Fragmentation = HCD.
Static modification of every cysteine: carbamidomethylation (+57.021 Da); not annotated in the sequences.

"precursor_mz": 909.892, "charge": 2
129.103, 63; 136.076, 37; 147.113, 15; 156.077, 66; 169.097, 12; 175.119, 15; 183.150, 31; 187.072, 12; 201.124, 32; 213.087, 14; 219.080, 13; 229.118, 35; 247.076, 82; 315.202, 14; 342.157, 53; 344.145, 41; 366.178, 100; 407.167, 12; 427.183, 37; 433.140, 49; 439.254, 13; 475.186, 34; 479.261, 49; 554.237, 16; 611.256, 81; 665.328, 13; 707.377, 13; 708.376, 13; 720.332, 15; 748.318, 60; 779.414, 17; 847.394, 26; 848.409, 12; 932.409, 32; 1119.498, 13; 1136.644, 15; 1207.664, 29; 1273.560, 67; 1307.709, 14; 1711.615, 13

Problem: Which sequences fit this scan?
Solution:
  MDIDAPDVDVHGPDWH 0.99

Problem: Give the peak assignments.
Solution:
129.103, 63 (?); 136.076, 37 (?); 147.113, 15 (?); 156.077, 66 (y(1)); 169.097, 12 (?); 175.119, 15 (?); 183.150, 31 (?); 187.072, 12 (?); 201.124, 32 (?); 213.087, 14 (?); 219.080, 13 (a(2)); 229.118, 35 (?); 247.076, 82 (b(2)); 315.202, 14 (?); 342.157, 53 (y(2)); 344.145, 41 (internal DID); 366.178, 100 (?); 407.167, 12 (internal HGPD); 427.183, 37 (internal PDVD); 433.140, 49 (?); 439.254, 13 (?); 475.186, 34 (b(4)); 479.261, 49 (?); 554.237, 16 (y(4)); 611.256, 81 (y(5)); 665.328, 13 (?); 707.377, 13 (?); 708.376, 13 (?); 720.332, 15 (?); 748.318, 60 (y(6)); 779.414, 17 (?); 847.394, 26 (y(7)); 848.409, 12 (?); 932.409, 32 (?); 1119.498, 13 (?); 1136.644, 15 (?); 1207.664, 29 (?); 1273.560, 67 (y(11)); 1307.709, 14 (?); 1711.615, 13 (?)

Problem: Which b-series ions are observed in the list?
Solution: b2 and b4.

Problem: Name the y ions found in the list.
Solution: y1, y2, y4, y5, y6, y7 and y11.

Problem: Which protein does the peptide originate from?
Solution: Neuroblast differentiation-associated protein AHNAK (AHNAK, Q09666), residues 2030 to 2045.